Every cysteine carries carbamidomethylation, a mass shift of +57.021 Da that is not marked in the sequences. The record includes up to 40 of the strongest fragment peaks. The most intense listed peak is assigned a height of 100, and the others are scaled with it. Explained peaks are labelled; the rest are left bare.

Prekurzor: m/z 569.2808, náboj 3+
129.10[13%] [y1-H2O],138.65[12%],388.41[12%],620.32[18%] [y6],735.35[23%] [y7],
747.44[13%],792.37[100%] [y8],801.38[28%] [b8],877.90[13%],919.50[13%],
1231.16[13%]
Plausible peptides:
* GKTDGVENIGDGTSVEK (0.90)
PTMs: none
Monoisotopic mass: 1704.8166 Da
Error: +2.3 ppm
Explained intensity: 71%
Backbone bonds with an ion: 4 of 16
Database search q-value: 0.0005
Neutral mass: 1704.821 Da
Order not fixed by the main ion series: G1-N8, G12-K17

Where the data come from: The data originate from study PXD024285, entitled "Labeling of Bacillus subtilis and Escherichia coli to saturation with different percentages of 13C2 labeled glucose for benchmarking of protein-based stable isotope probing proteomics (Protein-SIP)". The study's record names Escherichia coli and Bacillus subtilis subsp. subtilis 6051-HGW. Proteins were subjected to digestion with trypsin. Note that the data were acquired on Q Exactive Plus with HCD fragmentation.